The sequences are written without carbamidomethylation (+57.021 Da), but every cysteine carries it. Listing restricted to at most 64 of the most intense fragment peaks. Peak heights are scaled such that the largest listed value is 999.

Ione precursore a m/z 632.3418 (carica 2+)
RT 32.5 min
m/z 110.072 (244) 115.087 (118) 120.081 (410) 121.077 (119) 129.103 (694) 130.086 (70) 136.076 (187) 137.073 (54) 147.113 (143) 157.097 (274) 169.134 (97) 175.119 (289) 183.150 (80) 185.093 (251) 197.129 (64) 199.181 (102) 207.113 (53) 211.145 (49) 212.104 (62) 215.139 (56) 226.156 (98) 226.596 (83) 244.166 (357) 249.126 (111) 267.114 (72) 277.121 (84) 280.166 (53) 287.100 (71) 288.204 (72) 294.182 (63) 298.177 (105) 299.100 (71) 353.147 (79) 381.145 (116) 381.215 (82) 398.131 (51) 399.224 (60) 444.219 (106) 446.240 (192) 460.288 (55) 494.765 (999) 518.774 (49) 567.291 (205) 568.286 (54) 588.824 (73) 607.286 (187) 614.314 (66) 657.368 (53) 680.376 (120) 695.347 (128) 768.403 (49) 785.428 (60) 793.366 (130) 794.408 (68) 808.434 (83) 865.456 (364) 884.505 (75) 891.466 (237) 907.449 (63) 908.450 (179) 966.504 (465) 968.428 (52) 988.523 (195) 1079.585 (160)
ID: SPLTGQIGAYTR 99%
Elemental formula: C55H90N16O18
Error: +5.7 ppm
Share of listed intensity explained: 29%
Bond coverage: 8 of 11
Precursor neutral mass: 1262.669 Da
Residues the ladder does not order: G8-T11
Ions assigned:
m/z 110.072 (244)[n/a] 115.087 (118)[n/a] 120.081 (410)[n/a] 121.077 (119)[n/a] 129.103 (694)[n/a] 130.086 (70)[n/a] 136.076 (187)[imm(Y)] 137.073 (54)[n/a] 147.113 (143)[n/a] 157.097 (274)[a2] 169.134 (97)[n/a] 175.119 (289)[y1] 183.150 (80)[n/a] 185.093 (251)[b2] 197.129 (64)[n/a] 199.181 (102)[n/a] 207.113 (53)[n/a] 211.145 (49)[n/a] 212.104 (62)[n/a] 215.139 (56)[n/a] 226.156 (98)[n/a] 226.596 (83)[n/a] 244.166 (357)[n/a] 249.126 (111)[n/a] 267.114 (72)[n/a] 277.121 (84)[n/a] 280.166 (53)[b3-18] 287.100 (71)[n/a] 288.204 (72)[n/a] 294.182 (63)[n/a] 298.177 (105)[b3] 299.100 (71)[n/a] 353.147 (79)[n/a] 381.145 (116)[n/a] 381.215 (82)[b4-18] 398.131 (51)[n/a] 399.224 (60)[b4] 444.219 (106)[n/a] 446.240 (192)[n/a] 460.288 (55)[n/a] 494.765 (999)[n/a] 518.774 (49)[n/a] 567.291 (205)[y5] 568.286 (54)[n/a] 588.824 (73)[y11^2+] 607.286 (187)[n/a] 614.314 (66)[n/a] 657.368 (53)[n/a] 680.376 (120)[y6] 695.347 (128)[n/a] 768.403 (49)[n/a] 785.428 (60)[n/a] 793.366 (130)[n/a] 794.408 (68)[n/a] 808.434 (83)[y7] 865.456 (364)[y8] 884.505 (75)[n/a] 891.466 (237)[n/a] 907.449 (63)[n/a] 908.450 (179)[n/a] 966.504 (465)[y9] 968.428 (52)[n/a] 988.523 (195)[n/a] 1079.585 (160)[y10]

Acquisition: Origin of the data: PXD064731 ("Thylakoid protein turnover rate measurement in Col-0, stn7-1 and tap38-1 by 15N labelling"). The sample material stems from Arabidopsis thaliana. Conditions of this sample: strain: Col-0; genotype: wild type; treatment: 15N metabolic labelling. Protease: trypsin. Data were collected with HCD fragmentation on Orbitrap Exploris 240.